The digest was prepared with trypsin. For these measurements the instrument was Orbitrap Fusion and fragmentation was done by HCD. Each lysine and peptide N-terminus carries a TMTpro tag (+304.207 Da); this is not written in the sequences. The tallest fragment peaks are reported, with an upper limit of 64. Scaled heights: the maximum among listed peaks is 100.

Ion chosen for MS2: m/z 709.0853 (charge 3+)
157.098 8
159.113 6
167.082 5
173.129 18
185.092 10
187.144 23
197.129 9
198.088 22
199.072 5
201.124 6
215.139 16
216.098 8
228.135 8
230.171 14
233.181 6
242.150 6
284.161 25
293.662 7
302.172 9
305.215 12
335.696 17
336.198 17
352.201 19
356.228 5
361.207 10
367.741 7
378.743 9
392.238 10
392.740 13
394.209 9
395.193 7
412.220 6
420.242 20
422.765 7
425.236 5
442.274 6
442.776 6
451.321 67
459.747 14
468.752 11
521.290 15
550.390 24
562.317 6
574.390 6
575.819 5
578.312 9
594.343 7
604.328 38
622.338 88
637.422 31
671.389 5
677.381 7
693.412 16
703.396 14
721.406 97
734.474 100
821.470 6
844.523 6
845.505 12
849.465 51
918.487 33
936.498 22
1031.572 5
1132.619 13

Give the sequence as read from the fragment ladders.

Converting the precursor at m/z 709.0853 (3+) to neutral mass gives 2124.234 Da.

y series, read from the C-terminus, starting from water plus a proton (19.018):
y1 451.321: +432.303 = K(+304.21)
y2 550.390: +99.069 = V
y3 637.422: +87.032 = S
y4 734.474: +97.052 = P
What is left from the last y ion to MH+: 1390.77 = an open gap

Reading the b ions from the N-terminus, with a proton (1.007) as the start:
b1 420.242: +419.235 = D with the terminal +304.21
b2 521.290: +101.048 = T
b3 622.338: +101.048 = T
b4 721.406: +99.068 = V
b5 849.465: +128.059 = Q
b6 936.498: +87.033 = S

Between the cleavages of b 936.498 and y 734.474, by the precursor mass: 455.28 = an open gap

Sequence with mass gaps: DTTVQS[455.28]PSVK.

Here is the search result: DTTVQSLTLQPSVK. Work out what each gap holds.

- LTLQ: calculated 455.274, observed 455.28
Total: 2124.229 Da calculated, 2124.234 Da from the precursor.

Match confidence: confident
Interpreted peaks:
m/z 157.098: int(PS-CO)
m/z 167.082: int(PS-H2O)
m/z 173.129: int(TV-CO)
m/z 185.092: int(PS)
m/z 187.144: int(LT-CO)
m/z 197.129: int(LT-H2O)
m/z 198.088: int(QS-H2O)
m/z 201.124: int(TV)
m/z 215.139: int(LT)
m/z 216.098: int(QS)
m/z 228.135: int(VQ)
m/z 242.150: int(LQ)
m/z 284.161: int(PSV)
m/z 302.172: int(TTV)
m/z 305.215: tag ion
m/z 367.741: y4²⁺
m/z 412.220: int(QPSV)
m/z 420.242: b1
m/z 422.765: y5-H2O²⁺
m/z 451.321: y1
m/z 521.290: b2
m/z 550.390: y2
m/z 594.343: a3
m/z 604.328: b3-H2O
m/z 622.338: b3
m/z 637.422: y3
m/z 693.412: a4
m/z 721.406: b4
m/z 734.474: y4
m/z 821.470: a5
m/z 844.523: y5-H2O
m/z 845.505: y5-NH3
m/z 849.465: b5
m/z 918.487: b6-H2O
m/z 936.498: b6
m/z 1031.572: b7-H2O
m/z 1132.619: b8-H2O